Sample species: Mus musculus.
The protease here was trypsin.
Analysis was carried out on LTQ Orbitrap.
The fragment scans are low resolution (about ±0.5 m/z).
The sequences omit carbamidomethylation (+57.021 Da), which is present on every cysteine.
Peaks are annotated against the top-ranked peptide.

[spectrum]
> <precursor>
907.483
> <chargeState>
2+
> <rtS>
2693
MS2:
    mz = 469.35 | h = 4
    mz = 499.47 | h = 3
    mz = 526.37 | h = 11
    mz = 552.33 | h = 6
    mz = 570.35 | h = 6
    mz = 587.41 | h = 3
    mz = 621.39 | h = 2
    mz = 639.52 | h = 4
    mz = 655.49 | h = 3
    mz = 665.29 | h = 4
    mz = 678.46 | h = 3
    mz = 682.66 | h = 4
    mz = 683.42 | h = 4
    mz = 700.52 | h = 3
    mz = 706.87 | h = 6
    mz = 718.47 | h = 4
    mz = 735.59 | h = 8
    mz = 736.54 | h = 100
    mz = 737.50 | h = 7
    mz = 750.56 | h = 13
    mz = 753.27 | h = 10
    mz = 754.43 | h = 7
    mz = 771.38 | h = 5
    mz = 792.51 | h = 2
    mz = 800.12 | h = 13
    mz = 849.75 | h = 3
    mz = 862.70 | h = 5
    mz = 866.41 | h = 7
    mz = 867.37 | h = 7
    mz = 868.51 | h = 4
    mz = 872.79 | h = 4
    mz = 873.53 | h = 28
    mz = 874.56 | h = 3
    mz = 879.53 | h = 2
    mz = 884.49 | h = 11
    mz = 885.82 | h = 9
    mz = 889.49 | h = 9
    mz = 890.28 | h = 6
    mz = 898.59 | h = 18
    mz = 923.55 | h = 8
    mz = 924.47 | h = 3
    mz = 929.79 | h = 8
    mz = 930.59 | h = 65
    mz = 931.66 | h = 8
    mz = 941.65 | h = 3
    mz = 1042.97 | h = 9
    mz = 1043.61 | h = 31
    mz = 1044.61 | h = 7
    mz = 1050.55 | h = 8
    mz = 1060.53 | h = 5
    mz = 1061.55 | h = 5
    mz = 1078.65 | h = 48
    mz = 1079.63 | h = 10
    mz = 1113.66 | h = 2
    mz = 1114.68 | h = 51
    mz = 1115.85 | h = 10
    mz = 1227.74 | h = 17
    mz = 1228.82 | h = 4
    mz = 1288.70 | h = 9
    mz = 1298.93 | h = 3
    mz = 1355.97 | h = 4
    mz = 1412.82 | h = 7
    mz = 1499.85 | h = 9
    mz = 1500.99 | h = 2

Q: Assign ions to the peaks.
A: 469.35 = y5 | 526.37 = y6 | 639.52 = y7 | 736.54 = y8 | 873.53 = y9 | 930.59 = y10 | 1043.61 = y11 | 1114.68 = y12 | 1227.74 = y13 | 1298.93 = y14 | 678.46 = y15++ | 1412.82 = y16 | 1499.85 = y17 | 750.56 = y17++ | 800.12 = y18++ | 587.41 = b7 | 700.52 = b8 | 771.38 = b9 | 884.49 = b10 | 941.65 = b11 | 1078.65 = b12 | 1288.70 = b14 | 621.39 = y7-H2O | 718.47 = y8-H2O | 570.35 = b7-NH3 | 923.55 = b11-H2O | 1060.53 = b12-H2O | 1061.55 = b12-NH3 | 898.59 = precursor-H2O++ | 737.50 = y8 isotope | 874.56 = y9 isotope | 931.66 = y10 isotope | 1044.61 = y11 isotope | 1079.63 = b12 isotope | 1115.85 = y12 isotope | 1228.82 = y13 isotope | 1500.99 = y17 isotope

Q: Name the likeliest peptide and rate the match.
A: TNVSGGAIALGHPLGGSGSR(+6) (0.99)

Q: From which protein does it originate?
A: 3-ketoacyl-CoA thiolase, mitochondrial (Acaa2, Q8BWT1), residues 341 to 360.

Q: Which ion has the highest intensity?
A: The peak at m/z 736.54 comes from y8, that is, the last 8 residues (PLGGSGSR), charge 1+.

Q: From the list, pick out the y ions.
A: y5, y6, y7, y8, y9, y10, y11, y12, y13, y14, y15, y16, y17 and y18.

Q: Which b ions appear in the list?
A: b7, b8, b9, b10, b11, b12 and b14.